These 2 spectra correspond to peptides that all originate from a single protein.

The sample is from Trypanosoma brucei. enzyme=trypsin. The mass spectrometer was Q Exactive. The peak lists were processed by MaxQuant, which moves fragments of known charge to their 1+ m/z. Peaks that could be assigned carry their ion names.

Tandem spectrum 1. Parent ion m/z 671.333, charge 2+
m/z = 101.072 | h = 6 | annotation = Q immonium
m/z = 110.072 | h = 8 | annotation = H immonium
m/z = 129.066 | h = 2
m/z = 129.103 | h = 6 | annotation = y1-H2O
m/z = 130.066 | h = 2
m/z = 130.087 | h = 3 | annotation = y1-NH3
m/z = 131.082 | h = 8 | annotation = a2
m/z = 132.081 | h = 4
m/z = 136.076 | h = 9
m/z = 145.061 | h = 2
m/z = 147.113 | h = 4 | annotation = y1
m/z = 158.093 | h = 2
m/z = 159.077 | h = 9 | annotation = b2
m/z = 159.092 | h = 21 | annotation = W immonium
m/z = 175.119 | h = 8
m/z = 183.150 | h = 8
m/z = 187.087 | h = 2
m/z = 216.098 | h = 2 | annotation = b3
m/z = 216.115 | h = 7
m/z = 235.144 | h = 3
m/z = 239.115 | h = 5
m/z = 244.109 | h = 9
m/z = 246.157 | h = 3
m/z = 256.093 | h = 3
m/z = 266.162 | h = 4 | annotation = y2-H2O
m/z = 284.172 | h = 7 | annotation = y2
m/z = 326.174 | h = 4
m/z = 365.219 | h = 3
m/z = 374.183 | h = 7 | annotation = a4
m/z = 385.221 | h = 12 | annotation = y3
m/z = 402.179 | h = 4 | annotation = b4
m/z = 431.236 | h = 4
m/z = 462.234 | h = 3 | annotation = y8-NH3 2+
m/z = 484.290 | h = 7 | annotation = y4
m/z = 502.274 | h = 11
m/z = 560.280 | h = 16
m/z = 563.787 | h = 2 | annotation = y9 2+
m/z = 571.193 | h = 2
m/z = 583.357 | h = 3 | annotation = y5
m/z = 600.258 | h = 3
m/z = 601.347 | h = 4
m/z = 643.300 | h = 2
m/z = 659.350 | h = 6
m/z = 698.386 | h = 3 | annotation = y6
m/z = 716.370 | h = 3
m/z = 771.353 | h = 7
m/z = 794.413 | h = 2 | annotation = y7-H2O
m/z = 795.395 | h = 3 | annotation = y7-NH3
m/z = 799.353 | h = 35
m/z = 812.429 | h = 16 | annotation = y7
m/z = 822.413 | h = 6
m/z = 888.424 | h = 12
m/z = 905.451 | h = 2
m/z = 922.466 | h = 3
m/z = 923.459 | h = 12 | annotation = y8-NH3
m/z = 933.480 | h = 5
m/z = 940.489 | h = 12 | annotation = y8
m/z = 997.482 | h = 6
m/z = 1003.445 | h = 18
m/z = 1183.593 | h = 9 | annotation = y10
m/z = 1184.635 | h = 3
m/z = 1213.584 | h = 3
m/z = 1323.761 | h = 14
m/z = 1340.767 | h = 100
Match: SAGWQNDVVTHK
Conf.: near certain

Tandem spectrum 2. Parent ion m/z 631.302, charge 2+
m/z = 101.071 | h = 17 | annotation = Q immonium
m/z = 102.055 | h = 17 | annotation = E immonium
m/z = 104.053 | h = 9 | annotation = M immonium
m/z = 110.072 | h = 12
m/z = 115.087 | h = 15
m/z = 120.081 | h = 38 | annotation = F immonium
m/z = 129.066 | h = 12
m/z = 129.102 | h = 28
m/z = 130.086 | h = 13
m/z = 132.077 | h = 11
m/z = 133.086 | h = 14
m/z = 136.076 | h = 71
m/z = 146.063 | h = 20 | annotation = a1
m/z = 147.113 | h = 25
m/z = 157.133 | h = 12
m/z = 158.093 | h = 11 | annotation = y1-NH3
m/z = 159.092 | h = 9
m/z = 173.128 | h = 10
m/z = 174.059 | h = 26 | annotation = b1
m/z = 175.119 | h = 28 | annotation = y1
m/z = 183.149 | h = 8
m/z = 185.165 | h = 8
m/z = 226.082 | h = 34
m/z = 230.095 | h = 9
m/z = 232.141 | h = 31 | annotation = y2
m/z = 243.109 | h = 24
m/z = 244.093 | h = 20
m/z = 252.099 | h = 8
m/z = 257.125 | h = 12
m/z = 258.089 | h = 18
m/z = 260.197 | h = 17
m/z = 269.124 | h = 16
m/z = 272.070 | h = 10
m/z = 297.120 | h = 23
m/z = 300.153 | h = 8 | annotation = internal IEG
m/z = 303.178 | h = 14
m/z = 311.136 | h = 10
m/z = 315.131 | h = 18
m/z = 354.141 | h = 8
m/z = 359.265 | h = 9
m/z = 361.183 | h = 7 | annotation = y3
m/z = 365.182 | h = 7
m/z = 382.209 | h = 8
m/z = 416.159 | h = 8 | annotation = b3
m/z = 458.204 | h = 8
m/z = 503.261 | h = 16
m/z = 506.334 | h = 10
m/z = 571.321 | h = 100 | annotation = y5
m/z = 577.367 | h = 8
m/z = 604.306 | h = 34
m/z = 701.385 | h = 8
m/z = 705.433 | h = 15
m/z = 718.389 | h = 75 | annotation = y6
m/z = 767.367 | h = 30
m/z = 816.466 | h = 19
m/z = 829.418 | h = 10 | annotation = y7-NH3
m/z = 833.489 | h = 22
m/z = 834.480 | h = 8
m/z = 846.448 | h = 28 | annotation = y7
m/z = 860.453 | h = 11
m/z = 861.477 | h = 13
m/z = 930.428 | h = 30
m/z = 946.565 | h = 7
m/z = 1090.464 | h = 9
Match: [+42.0106]-MNQQFPIEGR
Conf.: near certain

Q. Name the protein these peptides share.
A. Retrotransposon hot spot (RHS) protein, putative retrotransposon hot spot protein 4 (RHS4), putative (TB927.1.120, Q8IFI8).

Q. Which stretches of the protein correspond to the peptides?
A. MNQQFPIEGR (1-10), SAGWQNDVVTHK (537-548).

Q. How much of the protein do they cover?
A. 22 of 856 amino acid residues (3%).